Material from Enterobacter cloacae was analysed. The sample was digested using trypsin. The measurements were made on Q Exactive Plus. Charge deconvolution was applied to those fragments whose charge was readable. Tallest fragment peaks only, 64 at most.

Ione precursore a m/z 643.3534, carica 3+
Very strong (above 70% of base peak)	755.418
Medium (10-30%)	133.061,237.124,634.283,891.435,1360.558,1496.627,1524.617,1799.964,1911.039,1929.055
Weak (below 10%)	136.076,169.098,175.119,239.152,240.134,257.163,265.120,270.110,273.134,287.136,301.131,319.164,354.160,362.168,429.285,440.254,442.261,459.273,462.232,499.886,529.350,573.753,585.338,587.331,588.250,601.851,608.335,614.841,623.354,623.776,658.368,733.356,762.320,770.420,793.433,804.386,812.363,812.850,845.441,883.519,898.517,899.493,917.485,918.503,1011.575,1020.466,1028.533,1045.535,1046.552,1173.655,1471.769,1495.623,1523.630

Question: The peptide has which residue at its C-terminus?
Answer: Arginine (R).

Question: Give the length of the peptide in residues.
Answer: Number of residues: 18.

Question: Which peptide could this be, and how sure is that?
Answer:
- KGSALQQGFQKPAQAVNR (98%)

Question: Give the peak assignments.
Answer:
* 169.10 = b2-NH3
* 175.12 = y1
* 257.16 = internal QK
* 440.25 = b5-NH3
* 442.26 = y8^2
* 459.27 = y4
* 585.34 = b6
* 587.33 = y5
* 608.34 = y11^2
* 658.37 = y6
* 755.42 = y7
* 770.42 = b8
* 883.52 = y8
* 899.49 = b9-H2O
* 917.49 = b9
* 918.50 = b9 isotope
* 1011.58 = y9
* 1028.53 = b10-NH3
* 1045.54 = b10
* 1046.55 = b10 isotope
* 1173.66 = b11
* 1471.77 = y13
* 1799.96 = y17